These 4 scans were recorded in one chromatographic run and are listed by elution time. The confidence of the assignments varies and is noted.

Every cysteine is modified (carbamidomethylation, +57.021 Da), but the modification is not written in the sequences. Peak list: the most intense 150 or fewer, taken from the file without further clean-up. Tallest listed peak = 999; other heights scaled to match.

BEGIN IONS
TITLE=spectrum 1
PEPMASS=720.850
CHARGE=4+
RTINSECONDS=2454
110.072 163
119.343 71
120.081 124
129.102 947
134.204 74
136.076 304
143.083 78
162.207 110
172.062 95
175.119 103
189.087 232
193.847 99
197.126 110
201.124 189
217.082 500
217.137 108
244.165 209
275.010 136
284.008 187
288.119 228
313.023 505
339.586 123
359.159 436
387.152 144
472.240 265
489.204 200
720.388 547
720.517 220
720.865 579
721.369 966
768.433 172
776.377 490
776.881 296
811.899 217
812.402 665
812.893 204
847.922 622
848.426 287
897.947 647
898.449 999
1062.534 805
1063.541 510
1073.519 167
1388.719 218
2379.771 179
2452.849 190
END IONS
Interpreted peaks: y2 (244.17), y13^2 (776.38), y14^2 (811.90), y16^2 (897.95), b2 (217.08), b3 (288.12), b4 (359.16), b5 (472.24), y1-H2O (129.10), a2 (189.09), int(Q[+0.9840]EQ) (387.15), H immonium (110.07), Y immonium (136.08), y13^2+i (776.88), y16^2+i (898.45)
Match: SEAALDQ[+0.9840]EQITAAYSVEHNQLEAHPK
Est. probability: 30%
Lower-ranked matches: SEAALDQEQ[+0.9840]ITAAYSVEHNQLEAHPK (30%); SEAALDQEQITAAYSVEHNQLEAHPK isolated at M+1 (25%)

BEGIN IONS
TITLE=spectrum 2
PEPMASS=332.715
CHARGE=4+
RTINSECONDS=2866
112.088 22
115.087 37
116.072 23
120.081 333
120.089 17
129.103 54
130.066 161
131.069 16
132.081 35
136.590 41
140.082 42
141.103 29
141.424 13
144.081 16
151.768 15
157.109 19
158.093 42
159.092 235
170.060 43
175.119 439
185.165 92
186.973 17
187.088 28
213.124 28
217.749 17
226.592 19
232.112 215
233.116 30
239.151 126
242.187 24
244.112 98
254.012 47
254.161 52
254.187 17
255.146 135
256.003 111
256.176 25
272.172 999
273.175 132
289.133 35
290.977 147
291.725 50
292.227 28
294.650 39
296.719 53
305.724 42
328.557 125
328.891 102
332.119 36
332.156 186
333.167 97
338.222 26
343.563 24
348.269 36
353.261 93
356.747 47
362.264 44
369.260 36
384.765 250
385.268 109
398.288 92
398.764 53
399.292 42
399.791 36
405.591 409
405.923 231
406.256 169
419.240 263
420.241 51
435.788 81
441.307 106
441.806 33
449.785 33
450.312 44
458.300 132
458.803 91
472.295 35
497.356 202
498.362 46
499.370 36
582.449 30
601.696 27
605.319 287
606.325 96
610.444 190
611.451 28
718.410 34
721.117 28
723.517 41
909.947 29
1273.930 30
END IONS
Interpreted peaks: y1 (175.12), y2 (272.17), y2^2 (136.59), y3 (419.24), y4 (605.32), y5 (718.41), y9^3 (405.59), b3 (369.26), b5 (610.44), b5^2 (305.72), b6 (723.52), b6^2 (362.26), y1-H2O (157.11), y1-NH3 (158.09), y2-H2O (254.16), y2-NH3 (255.15), y4-NH3^2 (294.65), b5-H2O^2 (296.72), b6-H2O^2 (353.26), a2 (185.17), a5 (582.45), int(LK) (242.19), int(VR) (256.18), int(RLK) (398.29), int(VRLK) (497.36), R-NH3 immonium (112.09), F immonium (120.08), W immonium (159.09), y2+i (273.18), int(RLK)+i (399.29), y9^3+i (405.92), y9^3+2i (406.26), y3+i (420.24), int(VRLK)+i (498.36), y4+i (606.33), b5+i (611.45)
Match: LVRLKLWFPR
Est. probability: 99%
Modified residues: none

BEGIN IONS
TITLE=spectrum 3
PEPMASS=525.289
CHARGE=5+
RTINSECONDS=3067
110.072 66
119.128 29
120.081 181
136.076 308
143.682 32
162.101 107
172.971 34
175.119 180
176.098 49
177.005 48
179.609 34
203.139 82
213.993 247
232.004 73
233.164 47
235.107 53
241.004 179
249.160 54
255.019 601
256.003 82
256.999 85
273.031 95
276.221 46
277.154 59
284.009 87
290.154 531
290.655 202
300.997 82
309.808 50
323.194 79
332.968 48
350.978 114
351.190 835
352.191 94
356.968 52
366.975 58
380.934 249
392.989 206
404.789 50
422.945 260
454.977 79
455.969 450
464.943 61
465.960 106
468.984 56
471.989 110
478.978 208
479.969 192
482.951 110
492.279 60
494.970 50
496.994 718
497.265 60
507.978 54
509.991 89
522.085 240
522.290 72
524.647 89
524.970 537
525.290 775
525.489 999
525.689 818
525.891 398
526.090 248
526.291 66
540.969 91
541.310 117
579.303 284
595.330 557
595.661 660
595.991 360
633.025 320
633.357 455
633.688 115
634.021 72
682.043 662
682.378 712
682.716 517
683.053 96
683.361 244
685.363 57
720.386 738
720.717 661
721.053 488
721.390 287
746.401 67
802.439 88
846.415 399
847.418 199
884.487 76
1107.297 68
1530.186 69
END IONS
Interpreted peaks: y1 (175.12), y13^3 (540.97), y14^3 (595.33), y15^3 (633.03), y16^3 (682.04), y17^3 (720.39), b3 (351.19), b3^2 (176.10), b5 (579.30), b5^2 (290.15), y13-NH3^2 (802.44), a3 (323.19), precursor^5 (525.29), H immonium (110.07), F immonium (120.08), Y immonium (136.08), b5^2+i (290.66), b3+i (352.19), precursor^5+i (525.49), precursor^5+2i (525.69), precursor^5+3i (525.89), y14^3+i (595.66), y14^3+2i (595.99), y15^3+i (633.36), y15^3+2i (633.69), y15^3+3i (634.02), y16^3+i (682.38), y16^3+2i (682.72), y16^3+3i (683.05), y17^3+i (720.72), y17^3+2i (721.05), y17^3+3i (721.39)
Match: RGHIDFIYLALRKMREYGVER
Est. probability: 90%
Modified residues: none

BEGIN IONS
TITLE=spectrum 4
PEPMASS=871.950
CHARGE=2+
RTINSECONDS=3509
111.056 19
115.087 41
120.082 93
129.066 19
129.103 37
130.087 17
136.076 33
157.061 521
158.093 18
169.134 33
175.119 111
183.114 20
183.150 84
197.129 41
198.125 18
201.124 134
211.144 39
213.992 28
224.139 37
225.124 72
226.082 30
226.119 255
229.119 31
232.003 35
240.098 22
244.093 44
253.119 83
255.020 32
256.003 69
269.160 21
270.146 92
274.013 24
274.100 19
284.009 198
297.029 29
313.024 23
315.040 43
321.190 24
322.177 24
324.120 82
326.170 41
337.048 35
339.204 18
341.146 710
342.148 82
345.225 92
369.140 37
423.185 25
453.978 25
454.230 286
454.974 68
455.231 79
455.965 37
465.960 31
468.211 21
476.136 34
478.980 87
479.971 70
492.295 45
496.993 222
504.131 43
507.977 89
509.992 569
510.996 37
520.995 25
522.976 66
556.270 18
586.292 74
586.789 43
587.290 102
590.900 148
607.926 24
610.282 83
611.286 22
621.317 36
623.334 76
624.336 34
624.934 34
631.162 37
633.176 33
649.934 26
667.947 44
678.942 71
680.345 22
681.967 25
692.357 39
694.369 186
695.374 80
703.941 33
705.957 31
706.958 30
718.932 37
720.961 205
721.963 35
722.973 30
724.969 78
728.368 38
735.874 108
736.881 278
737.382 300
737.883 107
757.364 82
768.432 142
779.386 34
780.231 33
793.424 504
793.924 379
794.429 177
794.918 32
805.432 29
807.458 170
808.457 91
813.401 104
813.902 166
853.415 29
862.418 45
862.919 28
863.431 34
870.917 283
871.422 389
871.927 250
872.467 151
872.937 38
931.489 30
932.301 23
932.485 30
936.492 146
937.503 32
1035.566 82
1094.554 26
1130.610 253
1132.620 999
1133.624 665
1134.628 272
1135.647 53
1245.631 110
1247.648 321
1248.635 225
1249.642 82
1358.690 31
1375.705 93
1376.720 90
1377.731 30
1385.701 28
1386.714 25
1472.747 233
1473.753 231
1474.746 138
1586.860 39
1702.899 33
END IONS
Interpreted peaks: y1 (175.12), y3 (345.23), y4 (492.30), y5 (623.33), y6 (694.37), y7 (807.46), y8 (936.49), y9 (1035.57), y10 (1132.62), y11 (1247.65), y12 (1375.71), y13 (1472.75), y13^2 (736.88), y14^2 (793.42), y1-NH3 (158.09), y12-NH3 (1358.69), y13-NH3^2 (728.37), b2-H2O (253.12), int(PVE) (326.17), int(LPQ) (339.20), int(PQD) (341.15), int(LPQD) (454.23), F immonium (120.08), int(PQD)+i (342.15), int(LPQD)+i (455.23), y5+i (624.34), y6+i (695.37), y13^2+i (737.38), y13^2+2i (737.88), y14^2+i (793.92), y14^2+2i (794.43), y7+i (808.46), y8+i (937.50), y10+i (1133.62), y10+2i (1134.63), y13+i (1473.75), y13+2i (1474.75)
Match: [+42.0106]-DLPQDPVELAMFGLR
Est. probability: 90%
Modified residues: acetylation on the N-terminus

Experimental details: The sample comes from Homo sapiens. The proteins underwent trypsin digestion. The spectra were recorded with HCD fragmentation.